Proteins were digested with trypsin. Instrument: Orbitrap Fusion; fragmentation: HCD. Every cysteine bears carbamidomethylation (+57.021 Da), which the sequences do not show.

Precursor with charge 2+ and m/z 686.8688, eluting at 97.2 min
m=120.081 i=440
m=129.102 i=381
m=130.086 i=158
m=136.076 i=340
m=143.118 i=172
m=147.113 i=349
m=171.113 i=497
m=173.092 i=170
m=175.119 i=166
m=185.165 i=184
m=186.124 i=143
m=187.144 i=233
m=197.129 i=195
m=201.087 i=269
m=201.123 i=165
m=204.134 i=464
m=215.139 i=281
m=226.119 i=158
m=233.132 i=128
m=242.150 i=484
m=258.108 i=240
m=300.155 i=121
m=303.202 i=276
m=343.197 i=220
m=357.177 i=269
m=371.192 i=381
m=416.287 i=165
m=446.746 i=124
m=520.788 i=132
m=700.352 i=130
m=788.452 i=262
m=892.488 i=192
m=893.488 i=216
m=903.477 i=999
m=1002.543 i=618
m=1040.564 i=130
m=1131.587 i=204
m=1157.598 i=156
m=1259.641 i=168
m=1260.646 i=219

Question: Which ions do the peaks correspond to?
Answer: 147.113 = y1 +K, 204.134 = y2 +G, 303.202 = y3 +V, 416.287 = y4 +L, 788.452 = y8, 903.477 = y9 +D, 1002.543 = y10 +V, 1131.587 = y11 +E, 1259.641 = y13 +GA, 171.113 = b2 +IG, 242.150 = b3 +A, 371.192 = b4 +E, 129.102 = y1-H2O, 130.086 = y1-NH3, 186.124 = y2-H2O, 143.118 = a2, 343.197 = a4, 173.092 = internal-AE-CO, 201.087 = internal-AE, 258.108 = internal-GAE, 300.155 = internal-AEV, 357.177 = internal-GAEV, 1260.646 = y13 13C

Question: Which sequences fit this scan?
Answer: IGAEVDSGDILVGK, almost certain

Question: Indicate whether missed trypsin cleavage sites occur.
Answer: No missed cleavages.

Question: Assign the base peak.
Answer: At m/z 903.477: y9, corresponding to the last 9 residues (DSGDILVGK), charge 1+.

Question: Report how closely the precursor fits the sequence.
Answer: Compared with the calculated m/z (686.8696), the error amounts to -1.1 ppm.

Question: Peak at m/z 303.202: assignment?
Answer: The peak at m/z 303.202 is assigned to y3, which represents the last 3 residues (VGK), charge 1+.